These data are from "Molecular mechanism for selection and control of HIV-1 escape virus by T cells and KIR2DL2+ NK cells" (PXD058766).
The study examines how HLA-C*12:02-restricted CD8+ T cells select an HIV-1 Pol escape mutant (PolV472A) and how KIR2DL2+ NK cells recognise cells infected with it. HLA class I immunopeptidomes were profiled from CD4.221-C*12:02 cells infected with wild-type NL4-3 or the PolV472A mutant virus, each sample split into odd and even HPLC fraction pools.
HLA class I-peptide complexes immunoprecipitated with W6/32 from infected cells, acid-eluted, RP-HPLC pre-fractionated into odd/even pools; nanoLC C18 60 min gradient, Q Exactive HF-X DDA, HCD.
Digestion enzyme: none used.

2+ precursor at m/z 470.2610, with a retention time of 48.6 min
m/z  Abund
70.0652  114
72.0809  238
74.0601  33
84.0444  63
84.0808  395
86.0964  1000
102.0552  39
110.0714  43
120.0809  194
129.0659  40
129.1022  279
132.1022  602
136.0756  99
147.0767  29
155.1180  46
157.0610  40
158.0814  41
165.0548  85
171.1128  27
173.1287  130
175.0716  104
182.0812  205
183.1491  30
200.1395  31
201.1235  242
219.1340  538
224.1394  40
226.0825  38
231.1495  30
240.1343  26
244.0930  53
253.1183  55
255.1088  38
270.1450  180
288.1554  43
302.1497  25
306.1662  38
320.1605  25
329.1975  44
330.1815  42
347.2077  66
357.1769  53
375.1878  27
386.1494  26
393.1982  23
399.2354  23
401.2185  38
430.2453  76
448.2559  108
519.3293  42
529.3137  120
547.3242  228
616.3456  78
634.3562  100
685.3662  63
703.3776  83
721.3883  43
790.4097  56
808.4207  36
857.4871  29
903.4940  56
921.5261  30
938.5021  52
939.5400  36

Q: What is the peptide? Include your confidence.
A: KAFTVSSSL (99%)

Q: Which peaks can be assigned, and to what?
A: 132.10 is y1 +L | 219.13 is y2 +S | 306.17 is y3 +S | 393.20 is y4 +S | 200.14 is b2 +KA | 347.21 is b3 +F | 448.26 is b4 +T | 547.32 is b5 +V | 634.36 is b6 +S | 721.39 is b7 +S | 808.42 is b8 +S | 201.12 is y2-H2O | 288.16 is y3-H2O | 375.19 is y4-H2O | 329.20 is b3-H2O | 330.18 is b3-NH3 | 430.25 is b4-H2O | 529.31 is b5-H2O | 616.35 is b6-H2O | 703.38 is b7-H2O | 790.41 is b8-H2O | 519.33 is a5 | 147.08 is int(SS-CO) | 157.06 is int(SS-H2O) | 175.07 is int(SS) | 302.15 is int(AFT-H2O) | 320.16 is int(AFT) | 72.08 is imm. V | 74.06 is imm. T | 84.08 is imm. K-NH3 | 86.10 is imm. L/I | 120.08 is imm. F

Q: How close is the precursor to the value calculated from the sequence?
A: Calculated m/z: 470.2609; error: +0.2 ppm.

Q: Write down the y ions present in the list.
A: y1, y2, y3 and y4.

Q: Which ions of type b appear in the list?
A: b2, b3, b4, b5, b6, b7 and b8.

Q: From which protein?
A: Zinc finger protein 121 (ZNF121, P58317, Homo sapiens), residues 291 to 299.